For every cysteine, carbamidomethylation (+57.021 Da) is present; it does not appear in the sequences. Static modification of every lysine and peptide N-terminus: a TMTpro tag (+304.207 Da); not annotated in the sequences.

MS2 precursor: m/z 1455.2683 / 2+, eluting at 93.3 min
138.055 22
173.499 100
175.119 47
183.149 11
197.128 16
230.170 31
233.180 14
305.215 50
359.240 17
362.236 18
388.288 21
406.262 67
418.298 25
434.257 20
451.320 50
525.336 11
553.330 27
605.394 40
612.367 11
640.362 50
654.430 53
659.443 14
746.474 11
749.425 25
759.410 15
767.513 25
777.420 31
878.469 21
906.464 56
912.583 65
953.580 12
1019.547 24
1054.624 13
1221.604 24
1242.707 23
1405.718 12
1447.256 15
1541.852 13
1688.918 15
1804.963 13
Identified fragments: y1 (175.119), int. PV (197.128), cleaved tag (305.215), y3 (359.240), b1 (406.262), a2 (525.336), b2 (553.330), a3 (612.367), b3 (640.362), y6 (654.430), a4 (749.425), b4-H2O (759.410), y7 (767.513), b4 (777.420), a5 (878.469), b5 (906.464), y9 (953.580), b6 (1019.547), y10 (1054.624), b8 (1221.604), y12 (1242.707), y15 (1541.852), y16 (1688.918)
Best match: TFSHELSDFGLESTTGEIPVVAIR
Estimated confidence: 99%
PTMs: only the fixed ones
Chemical formula: C124[13C]7H206N30[15N]2O42
Calculated monoisotopic mass: 2908.5143 Da
Taxon: Rattus norvegicus
Order not shown by the fragments: S7-D8, G10-E12, S13-T14, G16-E17, P19-V21, A22-I23

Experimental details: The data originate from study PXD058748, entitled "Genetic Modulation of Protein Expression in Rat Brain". The sample derives from Rattus norvegicus. Sample details: material: whole brain. The protease here was trypsin. Acquisition details: instrument Orbitrap Fusion, fragmentation HCD.